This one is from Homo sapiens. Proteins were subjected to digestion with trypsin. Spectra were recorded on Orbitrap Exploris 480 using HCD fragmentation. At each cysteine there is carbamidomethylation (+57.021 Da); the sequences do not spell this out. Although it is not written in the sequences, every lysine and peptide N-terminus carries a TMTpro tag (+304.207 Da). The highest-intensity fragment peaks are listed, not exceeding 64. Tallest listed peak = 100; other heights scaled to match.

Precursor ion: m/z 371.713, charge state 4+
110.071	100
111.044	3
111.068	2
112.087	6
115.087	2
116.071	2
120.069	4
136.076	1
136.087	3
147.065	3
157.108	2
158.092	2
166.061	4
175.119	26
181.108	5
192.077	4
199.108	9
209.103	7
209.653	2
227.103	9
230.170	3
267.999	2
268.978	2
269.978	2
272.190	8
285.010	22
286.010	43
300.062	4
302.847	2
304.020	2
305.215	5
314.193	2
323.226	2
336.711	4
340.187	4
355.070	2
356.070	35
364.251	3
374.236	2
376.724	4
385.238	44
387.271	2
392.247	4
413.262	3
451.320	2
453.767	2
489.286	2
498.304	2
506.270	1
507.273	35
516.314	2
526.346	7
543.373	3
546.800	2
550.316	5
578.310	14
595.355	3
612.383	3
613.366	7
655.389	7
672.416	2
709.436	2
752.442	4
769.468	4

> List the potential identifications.
SDAHPELVRR (firm, 99%)

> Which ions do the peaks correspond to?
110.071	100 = immonium H
111.044	3 = unassigned
111.068	2 = unassigned
112.087	6 = immonium R-17
115.087	2 = unassigned
116.071	2 = unassigned
120.069	4 = unassigned
136.076	1 = unassigned
136.087	3 = unassigned
147.065	3 = unassigned
157.108	2 = y1-18
158.092	2 = y1-17
166.061	4 = unassigned
175.119	26 = y1
181.108	5 = int(AH-28)
192.077	4 = unassigned
199.108	9 = int(PE-28)
209.103	7 = int(AH)
209.653	2 = unassigned
227.103	9 = int(PE)
230.170	3 = unassigned
267.999	2 = unassigned
268.978	2 = unassigned
269.978	2 = unassigned
272.190	8 = y4(2+)
285.010	22 = unassigned
286.010	43 = unassigned
300.062	4 = unassigned
302.847	2 = y7(3+)
304.020	2 = unassigned
305.215	5 = cleaved tag
314.193	2 = y2-17
323.226	2 = unassigned
336.711	4 = y5(2+)
340.187	4 = int(PEL)
355.070	2 = unassigned
356.070	35 = unassigned
364.251	3 = a1
374.236	2 = unassigned
376.724	4 = y6-17(2+)
385.238	44 = y6(2+)
387.271	2 = unassigned
392.247	4 = b1
413.262	3 = y3-17
451.320	2 = unassigned
453.767	2 = y7(2+)
489.286	2 = y8(2+)
498.304	2 = int(ELVR)
506.270	1 = unassigned
507.273	35 = b2
516.314	2 = unassigned
526.346	7 = y4-17
543.373	3 = y4
546.800	2 = y9(2+)
550.316	5 = a3
578.310	14 = b3
595.355	3 = int(PELVR)
612.383	3 = unassigned
613.366	7 = unassigned
655.389	7 = y5-17
672.416	2 = y5
709.436	2 = unassigned
752.442	4 = y6-17
769.468	4 = y6

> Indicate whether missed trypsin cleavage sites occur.
1 (after R9).